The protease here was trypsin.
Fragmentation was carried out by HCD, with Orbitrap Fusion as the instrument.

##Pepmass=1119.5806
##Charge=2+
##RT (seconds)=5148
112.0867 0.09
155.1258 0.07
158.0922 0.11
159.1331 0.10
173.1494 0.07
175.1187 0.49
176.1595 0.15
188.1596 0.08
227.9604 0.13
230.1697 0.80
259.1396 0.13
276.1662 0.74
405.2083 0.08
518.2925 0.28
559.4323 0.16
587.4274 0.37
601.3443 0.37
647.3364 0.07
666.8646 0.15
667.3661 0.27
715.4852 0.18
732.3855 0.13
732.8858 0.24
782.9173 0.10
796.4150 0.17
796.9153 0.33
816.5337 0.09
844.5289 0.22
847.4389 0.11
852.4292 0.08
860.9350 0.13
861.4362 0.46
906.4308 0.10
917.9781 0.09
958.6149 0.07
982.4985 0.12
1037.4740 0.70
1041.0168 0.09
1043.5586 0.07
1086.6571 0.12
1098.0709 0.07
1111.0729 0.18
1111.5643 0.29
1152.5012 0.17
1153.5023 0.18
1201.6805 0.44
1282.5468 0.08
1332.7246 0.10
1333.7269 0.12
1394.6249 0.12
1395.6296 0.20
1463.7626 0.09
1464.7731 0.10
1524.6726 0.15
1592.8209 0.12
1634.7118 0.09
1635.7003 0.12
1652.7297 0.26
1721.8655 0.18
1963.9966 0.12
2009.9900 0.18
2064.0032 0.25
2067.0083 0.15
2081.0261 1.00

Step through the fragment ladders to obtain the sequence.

Precursor (2+) at m/z 1119.5806: neutral mass 2237.147 Da.

y series, read from the C-terminus, starting from water plus a proton (19.018):
y1 175.1187: +156.1009 = R
y2 276.1662: +101.0475 = T
y3 405.2083: +129.0421 = E
y4 518.2925: +113.0842 = L/I
y5 647.3364: +129.0439 = E
y7 906.4308: +259.0944 = a gap that could be C(+57.02) + V, or M + Q
y8 1037.4740: +131.0432 = M
y9 1152.5012: +115.0272 = D
y11 1394.6249: +242.1237 = a gap that could be E + L/I
Difference between MH+ and the last y ion: 843.53 = an unresolved gap

Reading from the N-terminal end, the b series starts at a proton (1.007):
b1 587.4274: +586.4201 = K(+229.16) with the terminal +229.16
b2 715.4852: +128.0578 = Q
b3 844.5289: +129.0437 = E
b5 1086.6571: +242.1282 = a gap that could be E + L/I
b6 1201.6805: +115.0234 = D
b7 1332.7246: +131.0441 = M
b8 1463.7626: +131.0380 = M

b 1463.7626 plus y 647.3364 differs from the neutral mass plus two protons by 128.06 = Q

That gives (tmt)-K(tmt)QE<242.1282>DMMQELETR; these steps do not settle the rest. Mass does not tell L from I, so L stands for either.

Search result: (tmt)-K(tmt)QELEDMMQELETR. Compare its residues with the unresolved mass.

242.1282 = LE (calculated 242.127)
The whole peptide comes to 2237.144 Da, against 2237.147 measured.

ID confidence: very strong, 99%
Identified fragments: Imm-R-NH3 at 112.0867; y1-NH3 at 158.0922; y1 at 175.1187; tag ion at 230.1697; y2-NH3 at 259.1396; y2 at 276.1662; y3 at 405.2083; y4 at 518.2925; a1 at 559.4323; b1 at 587.4274; y5 at 647.3364; b7^2+ at 666.8646; b2 at 715.4852; b8^2+ at 732.3855; b8^2+ isotope at 732.8858; b9^2+ at 796.4150; b9^2+ isotope at 796.9153; a3 at 816.5337; b3 at 844.5289; b10-NH3^2+ at 852.4292; b10^2+ at 860.9350; y7 at 906.4308; y8 at 1037.4740; b5 at 1086.6571; parent-NH3^2+ at 1111.0729; y9 at 1152.5012; y9 isotope at 1153.5023; b6 at 1201.6805; b7 at 1332.7246; b7 isotope at 1333.7269; y11 at 1394.6249; y11 isotope at 1395.6296; b8 at 1463.7626; b8 isotope at 1464.7731; y13-NH3 at 1634.7118